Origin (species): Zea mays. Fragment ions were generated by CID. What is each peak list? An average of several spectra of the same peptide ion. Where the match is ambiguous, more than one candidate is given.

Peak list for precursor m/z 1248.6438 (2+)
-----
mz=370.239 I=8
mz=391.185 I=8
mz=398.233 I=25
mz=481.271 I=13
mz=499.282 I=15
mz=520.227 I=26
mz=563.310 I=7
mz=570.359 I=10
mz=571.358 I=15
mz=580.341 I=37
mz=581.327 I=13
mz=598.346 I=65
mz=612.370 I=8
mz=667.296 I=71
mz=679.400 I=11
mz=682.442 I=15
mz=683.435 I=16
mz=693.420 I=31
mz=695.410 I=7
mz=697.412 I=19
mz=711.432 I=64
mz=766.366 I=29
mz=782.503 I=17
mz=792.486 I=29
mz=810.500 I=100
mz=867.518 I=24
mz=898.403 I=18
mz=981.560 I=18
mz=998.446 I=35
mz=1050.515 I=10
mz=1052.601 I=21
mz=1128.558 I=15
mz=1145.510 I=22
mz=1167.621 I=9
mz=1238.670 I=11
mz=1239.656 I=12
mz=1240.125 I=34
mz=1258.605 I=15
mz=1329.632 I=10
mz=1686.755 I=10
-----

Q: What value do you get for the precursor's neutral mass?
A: Neutral mass = 2 × (m/z − 1.00728) = 2495.273 Da.

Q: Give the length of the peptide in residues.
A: A total of 23 residues.

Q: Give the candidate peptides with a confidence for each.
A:
#1 IQGVTVLVGNADALFTMVFETDR (0.99)

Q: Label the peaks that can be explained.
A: {"370.239": "a4", "391.185": "y3", "398.233": "b4", "481.271": "b5-H2O", "499.282": "b5", "520.227": "y4", "570.359": "a6", "580.341": "b6-H2O", "581.327": "b6-NH3", "598.346": "b6", "667.296": "y5", "683.435": "a7", "693.420": "b7-H2O", "711.432": "b7", "766.366": "y6", "782.503": "a8", "792.486": "b8-H2O", "810.500": "b8", "867.518": "b9", "981.560": "b10", "998.446": "y8", "1052.601": "b11", "1145.510": "y9", "1167.621": "b12", "1238.670": "b13", "1239.656": "b13 M+1", "1240.125": "p-NH3(2+)", "1258.605": "y10", "1329.632": "y11", "1686.755": "y15"}

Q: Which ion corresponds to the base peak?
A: That's b8 at m/z 810.500, in other words the first 8 residues (IQGVTVLV), charge 1+.